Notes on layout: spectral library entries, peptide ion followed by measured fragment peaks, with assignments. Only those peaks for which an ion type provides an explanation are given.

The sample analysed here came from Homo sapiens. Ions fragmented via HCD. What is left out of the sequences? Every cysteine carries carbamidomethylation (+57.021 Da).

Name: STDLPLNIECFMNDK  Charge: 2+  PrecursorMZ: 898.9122
120.08 → 13 imm(F)
129.10 → 8 y(1)-H2O
130.09 → 6 y(1)-NH3
147.11 → 5 y(1)
171.08 → 7 b(2)-H2O
183.15 → 17 LP-CO internal
189.09 → 5 b(2)
211.14 → 14 LP internal
243.13 → 4 IE internal
262.14 → 6 y(2)
286.10 → 46 b(3)-H2O
304.11 → 100 b(3)
325.19 → 16 PLN internal
376.18 → 6 y(3)
389.20 → 15 a(4)
417.20 → 13 b(4)
507.22 → 8 y(4)
690.82 → 49 y(11)(2+)
814.32 → 22 y(6)
943.36 → 24 y(7)
1170.50 → 24 y(9)
1380.64 → 56 y(11)
Confidence: almost certain, 99%